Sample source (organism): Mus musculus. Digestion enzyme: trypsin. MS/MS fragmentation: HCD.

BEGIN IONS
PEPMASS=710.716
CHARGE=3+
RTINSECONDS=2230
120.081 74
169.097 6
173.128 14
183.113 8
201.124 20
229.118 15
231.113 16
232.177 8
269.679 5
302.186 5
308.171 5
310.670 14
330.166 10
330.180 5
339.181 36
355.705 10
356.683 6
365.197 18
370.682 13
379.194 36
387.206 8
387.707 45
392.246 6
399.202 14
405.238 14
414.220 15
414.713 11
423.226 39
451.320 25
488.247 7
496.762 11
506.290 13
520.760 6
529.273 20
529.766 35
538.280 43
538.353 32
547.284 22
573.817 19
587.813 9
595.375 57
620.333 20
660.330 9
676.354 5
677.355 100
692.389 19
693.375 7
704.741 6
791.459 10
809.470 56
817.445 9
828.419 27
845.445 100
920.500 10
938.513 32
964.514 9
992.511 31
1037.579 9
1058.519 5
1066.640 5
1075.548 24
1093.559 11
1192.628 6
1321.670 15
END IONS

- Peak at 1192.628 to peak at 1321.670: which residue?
  Gap 129.042: glutamate (E), residue mass 129.043.

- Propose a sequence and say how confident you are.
  (tmtpro)-SNNGPAFTVEVDGSK(tmtpro) [confident]

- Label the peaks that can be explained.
  imm(F) = 120.081, PA internal = 169.097, TV-CO internal = 173.128, TV-H2O internal = 183.113, TV internal = 201.124, VE internal = 229.118, y2²⁺ = 269.679, TVE internal = 330.166, y4²⁺ = 355.705, b1 = 392.246, y5²⁺ = 405.238, y1 = 451.320, b2 = 506.290, y2 = 538.353, y3 = 595.375, b3 = 620.333, b4-NH3 = 660.330, b4 = 677.355, y4-H2O = 692.389, y4-NH3 = 693.375, y5-H2O = 791.459, y5 = 809.470, a6 = 817.445, b6-NH3 = 828.419, b6 = 845.445, y6-H2O = 920.500, y6 = 938.513, a7 = 964.514, b7 = 992.511, y7 = 1037.579, b8-H2O = 1075.548, b8 = 1093.559, b9 = 1192.628, b10 = 1321.670

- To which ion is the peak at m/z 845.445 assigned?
  m/z 845.445 is assigned as b6, that is, the first 6 residues (SNNGPA), charge 1+.

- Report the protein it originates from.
  Propionyl-CoA carboxylase alpha chain, mitochondrial (Pcca, Q91ZA3), residues 571 to 585.

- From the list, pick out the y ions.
  y1, y2, y3, y4, y5, y6 and y7.